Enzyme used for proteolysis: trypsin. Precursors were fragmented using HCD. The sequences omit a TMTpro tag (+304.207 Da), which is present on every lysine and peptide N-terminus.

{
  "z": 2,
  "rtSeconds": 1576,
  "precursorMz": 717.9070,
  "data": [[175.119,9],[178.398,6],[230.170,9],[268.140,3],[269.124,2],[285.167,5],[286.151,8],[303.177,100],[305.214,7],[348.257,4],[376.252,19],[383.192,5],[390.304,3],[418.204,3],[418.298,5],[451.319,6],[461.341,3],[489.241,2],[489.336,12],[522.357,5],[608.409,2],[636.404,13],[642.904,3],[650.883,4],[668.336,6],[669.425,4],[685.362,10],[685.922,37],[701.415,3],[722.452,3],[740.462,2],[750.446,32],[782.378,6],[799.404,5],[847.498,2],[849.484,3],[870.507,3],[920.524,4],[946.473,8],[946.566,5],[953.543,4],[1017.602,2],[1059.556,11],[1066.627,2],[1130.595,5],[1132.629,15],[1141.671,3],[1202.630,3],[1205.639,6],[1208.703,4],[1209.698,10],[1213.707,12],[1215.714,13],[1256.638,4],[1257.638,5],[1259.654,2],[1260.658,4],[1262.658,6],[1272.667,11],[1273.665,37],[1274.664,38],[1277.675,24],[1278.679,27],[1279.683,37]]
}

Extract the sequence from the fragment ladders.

The precursor's neutral mass is 1433.799 Da, given m/z 717.9070 and charge 2+.

y-ion series, C-terminus onward, starting at 19.018 (water plus a proton):
y1 175.119: +156.101 = R
y2 303.177: +128.058 = Q
y3 418.204: +115.027 = D
y4 489.241: +71.037 = A
y6 685.362: +196.121 = a gap that may be P + V (this step gives no order)
y7 799.404: +114.042 = N
y8 946.473: +147.069 = F
y9 1059.556: +113.083 = L/I
Last y ion to MH+: 375.25 = A with the terminal +304.21

b-ion ladder, read starting at the N-terminus, from a single proton (1.007):
b1 376.252: +375.245 = A with the terminal +304.21
b2 489.336: +113.084 = L/I
b3 636.404: +147.068 = F
b4 750.446: +114.042 = N
b5 847.498: +97.052 = P
b6 946.566: +99.068 = V
b7 1017.602: +71.036 = A
b8 1132.629: +115.027 = D
Delta mass, final b ion to full peptide (MH+ minus water): 284.17 = a gap that may be Q + R (this step gives no order)

The match is ALFNPVADQR (calculated mass 1433.795 Da). The masses do not tell L from I, so that choice is not read from the ladders.

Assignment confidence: 99%
Peak annotations: y1 (175.12); y2-H2O (285.17); y2-NH3 (286.15); y2 (303.18); whole tag (305.21); a1 (348.26); b1 (376.25); int. PVAD (383.19); y3 (418.20); a2 (461.34); y4 (489.24); b2 (489.34); a3 (608.41); b3 (636.40); y6-NH3 (668.34); y6 (685.36); a4 (722.45); b4 (750.45); y7-NH3 (782.38); y7 (799.40); b5 (847.50); y8 (946.47); b6 (946.57); b7 (1017.60); y9 (1059.56); b8 (1132.63)